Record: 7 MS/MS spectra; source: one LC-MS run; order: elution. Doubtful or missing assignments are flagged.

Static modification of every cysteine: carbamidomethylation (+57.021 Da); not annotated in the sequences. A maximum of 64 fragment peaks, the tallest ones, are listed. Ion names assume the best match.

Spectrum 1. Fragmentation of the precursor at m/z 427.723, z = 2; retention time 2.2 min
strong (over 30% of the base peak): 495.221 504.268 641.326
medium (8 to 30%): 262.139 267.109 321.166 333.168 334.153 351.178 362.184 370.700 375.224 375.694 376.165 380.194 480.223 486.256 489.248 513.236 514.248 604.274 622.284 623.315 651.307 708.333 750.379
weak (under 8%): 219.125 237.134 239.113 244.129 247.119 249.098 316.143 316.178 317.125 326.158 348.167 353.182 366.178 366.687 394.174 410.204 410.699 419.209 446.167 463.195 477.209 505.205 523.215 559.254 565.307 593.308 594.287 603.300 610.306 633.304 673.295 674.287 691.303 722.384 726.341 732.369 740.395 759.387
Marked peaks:
641.326  y5+
495.221  int HELD
504.268  y4+
486.256  y4-H2O+
267.109  int HE
380.194  int HEL
351.178  b3+
321.166  y5++
362.184  y6-NH3++
480.223  b4+
375.224  y3+
623.315  y5-H2O+
333.168  b3-H2O+
262.139  y2+
708.333  b6+
334.153  b3-NH3+
370.700  y6++
740.395  y6+
366.178  int VHE
239.113  int HE-CO
249.098  int HE-H2O
691.303  b6-NH3+
237.134  int VH
463.195  b4-NH3+
419.209  precursor-NH3++
593.308  b5+
565.307  a5+
244.129  y2-H2O+
722.384  y6-H2O+
348.167  int VHE-H2O
Candidate peptides:
  NVHELDK 45%
  NVHEIDK 45%
The sequence fits with Ile and with Leu.

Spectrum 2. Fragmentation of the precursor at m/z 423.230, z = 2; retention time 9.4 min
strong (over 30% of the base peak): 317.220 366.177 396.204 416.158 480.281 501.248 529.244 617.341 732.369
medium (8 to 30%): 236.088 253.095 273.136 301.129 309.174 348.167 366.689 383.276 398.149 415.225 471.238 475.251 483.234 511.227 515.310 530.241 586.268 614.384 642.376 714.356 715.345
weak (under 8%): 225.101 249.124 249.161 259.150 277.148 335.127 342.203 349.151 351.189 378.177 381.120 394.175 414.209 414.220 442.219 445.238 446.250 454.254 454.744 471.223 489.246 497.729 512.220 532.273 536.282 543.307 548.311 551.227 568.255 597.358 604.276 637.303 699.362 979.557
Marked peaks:
416.158  int DHY
480.281  y4+
732.369  y6+
366.177  b3+
529.244  b4+
617.341  y5+
501.248  a4+
317.220  y3+
253.095  int DH
348.167  b3-H2O+
366.689  y6++
301.129  int HY
714.356  y6-H2O+
309.174  y5++
511.227  b4-H2O+
715.345  y6-NH3+
471.238  int HYLG
273.136  int HY-CO
414.220  precursor-H2O++
225.101  int DH-CO
Candidate peptides:
  IDHYLGK 55%

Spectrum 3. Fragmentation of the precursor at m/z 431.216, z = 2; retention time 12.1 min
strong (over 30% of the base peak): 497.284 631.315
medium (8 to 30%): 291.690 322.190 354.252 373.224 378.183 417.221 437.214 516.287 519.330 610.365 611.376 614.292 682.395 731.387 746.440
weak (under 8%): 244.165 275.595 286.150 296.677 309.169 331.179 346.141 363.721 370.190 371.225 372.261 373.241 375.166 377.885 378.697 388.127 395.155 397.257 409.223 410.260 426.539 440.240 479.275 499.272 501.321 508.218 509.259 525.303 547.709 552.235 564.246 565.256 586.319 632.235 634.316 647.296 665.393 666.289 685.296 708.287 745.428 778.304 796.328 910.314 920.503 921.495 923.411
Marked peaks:
631.315  y6+
417.221  y4+
516.287  y5+
614.292  y6-NH3+
499.272  y5-NH3+
346.141  b3+
286.150  y2-NH3+
Candidate peptides:
  MVDVGGQR 60%

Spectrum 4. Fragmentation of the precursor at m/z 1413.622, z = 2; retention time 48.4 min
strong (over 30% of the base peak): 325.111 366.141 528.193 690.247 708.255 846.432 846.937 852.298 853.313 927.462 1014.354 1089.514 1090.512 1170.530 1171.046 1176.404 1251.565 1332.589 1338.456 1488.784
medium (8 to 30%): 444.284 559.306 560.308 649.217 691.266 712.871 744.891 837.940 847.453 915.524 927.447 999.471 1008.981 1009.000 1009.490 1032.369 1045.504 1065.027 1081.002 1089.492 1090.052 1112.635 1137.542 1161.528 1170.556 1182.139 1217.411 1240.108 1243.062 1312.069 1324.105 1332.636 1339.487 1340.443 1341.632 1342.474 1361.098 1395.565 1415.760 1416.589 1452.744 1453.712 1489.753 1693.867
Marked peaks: none made
Candidate peptides: unidentified

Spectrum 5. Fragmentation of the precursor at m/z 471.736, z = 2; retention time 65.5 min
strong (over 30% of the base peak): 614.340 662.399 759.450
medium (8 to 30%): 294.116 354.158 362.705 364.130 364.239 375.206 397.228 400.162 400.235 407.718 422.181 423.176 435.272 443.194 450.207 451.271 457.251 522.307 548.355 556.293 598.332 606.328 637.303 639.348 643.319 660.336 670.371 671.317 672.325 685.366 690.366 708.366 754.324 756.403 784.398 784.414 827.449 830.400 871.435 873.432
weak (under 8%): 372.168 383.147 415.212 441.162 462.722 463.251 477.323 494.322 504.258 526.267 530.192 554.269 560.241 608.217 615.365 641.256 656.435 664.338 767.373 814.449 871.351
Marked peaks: none made
Candidate peptides: no reliable match

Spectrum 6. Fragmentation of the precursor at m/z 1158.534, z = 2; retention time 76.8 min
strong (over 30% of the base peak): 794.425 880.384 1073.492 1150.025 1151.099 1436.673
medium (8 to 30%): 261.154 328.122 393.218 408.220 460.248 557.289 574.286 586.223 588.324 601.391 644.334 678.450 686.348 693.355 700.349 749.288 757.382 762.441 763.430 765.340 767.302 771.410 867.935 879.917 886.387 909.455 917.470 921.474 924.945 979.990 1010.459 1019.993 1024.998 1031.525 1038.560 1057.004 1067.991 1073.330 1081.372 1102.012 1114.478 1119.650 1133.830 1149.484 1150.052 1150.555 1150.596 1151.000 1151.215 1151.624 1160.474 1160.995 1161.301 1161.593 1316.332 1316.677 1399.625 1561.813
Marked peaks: none made
Candidate peptides: no confident match

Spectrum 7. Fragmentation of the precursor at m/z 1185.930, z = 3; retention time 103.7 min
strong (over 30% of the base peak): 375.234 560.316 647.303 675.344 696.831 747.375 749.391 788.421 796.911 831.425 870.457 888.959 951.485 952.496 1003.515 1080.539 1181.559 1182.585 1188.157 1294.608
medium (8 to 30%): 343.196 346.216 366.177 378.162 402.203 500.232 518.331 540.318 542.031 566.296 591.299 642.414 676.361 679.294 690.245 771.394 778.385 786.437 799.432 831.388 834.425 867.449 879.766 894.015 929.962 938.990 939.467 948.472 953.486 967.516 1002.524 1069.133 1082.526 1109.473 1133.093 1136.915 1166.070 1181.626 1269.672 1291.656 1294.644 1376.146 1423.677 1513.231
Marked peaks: none made
Candidate peptides: unidentified

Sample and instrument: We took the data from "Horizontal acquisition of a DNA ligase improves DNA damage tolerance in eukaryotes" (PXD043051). The sample analysed here came from Adineta vaga. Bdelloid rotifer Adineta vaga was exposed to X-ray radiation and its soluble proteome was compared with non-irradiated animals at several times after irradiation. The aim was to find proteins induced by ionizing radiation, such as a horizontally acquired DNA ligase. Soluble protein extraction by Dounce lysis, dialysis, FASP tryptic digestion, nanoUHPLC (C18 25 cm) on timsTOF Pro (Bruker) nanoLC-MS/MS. Conditions of this sample: material: whole animal soluble protein extract. Protease for the digest: trypsin. Instrument for these spectra: timsTOF Pro.